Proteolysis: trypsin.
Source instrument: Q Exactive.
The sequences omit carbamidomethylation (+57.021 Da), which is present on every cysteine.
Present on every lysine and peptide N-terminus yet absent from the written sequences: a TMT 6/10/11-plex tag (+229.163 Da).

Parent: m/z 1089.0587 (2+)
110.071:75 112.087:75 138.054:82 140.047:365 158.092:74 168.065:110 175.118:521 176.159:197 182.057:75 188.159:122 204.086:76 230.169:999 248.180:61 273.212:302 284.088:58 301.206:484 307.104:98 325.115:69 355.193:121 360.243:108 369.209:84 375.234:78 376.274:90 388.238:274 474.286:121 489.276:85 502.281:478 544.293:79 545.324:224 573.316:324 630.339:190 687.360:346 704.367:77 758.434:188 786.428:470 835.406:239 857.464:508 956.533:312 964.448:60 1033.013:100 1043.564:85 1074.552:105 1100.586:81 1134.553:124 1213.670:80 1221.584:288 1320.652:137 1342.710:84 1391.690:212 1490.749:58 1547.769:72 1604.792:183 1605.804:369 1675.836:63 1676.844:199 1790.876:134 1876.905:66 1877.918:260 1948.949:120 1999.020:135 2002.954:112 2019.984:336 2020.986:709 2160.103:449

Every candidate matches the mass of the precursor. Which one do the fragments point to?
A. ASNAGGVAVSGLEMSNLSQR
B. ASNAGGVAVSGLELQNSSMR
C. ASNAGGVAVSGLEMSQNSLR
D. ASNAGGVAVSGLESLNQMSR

Select C (ASNAGGVAVSGLEMSQNSLR). Count the b and y ions that match: 26 for A, 25 for B, 28 for C and 25 for D.

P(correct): 0.99
Fragment assignments: 112.087 is imm. R-NH3; 158.092 is y1-NH3; 175.118 is y1; 230.169 is whole tag; 273.212 is a1; 301.206 is b1; 360.243 is a2; 375.234 is y3; 388.238 is b2; 474.286 is a3; 489.276 is y4; 502.281 is b3; 545.324 is a4; 573.316 is b4; 630.339 is b5; 687.360 is b6; 704.367 is y6; 758.434 is a7; 786.428 is b7; 835.406 is y7; 857.464 is b8; 956.533 is b9; 964.448 is y8; 1043.564 is b10; 1100.586 is b11; 1134.553 is y10; 1213.670 is b12; 1221.584 is y11; 1320.652 is y12; 1342.710 is b13; 1391.690 is y13; 1490.749 is y14; 1547.769 is y15; 1604.792 is y16; 1675.836 is y17; 1876.905 is y19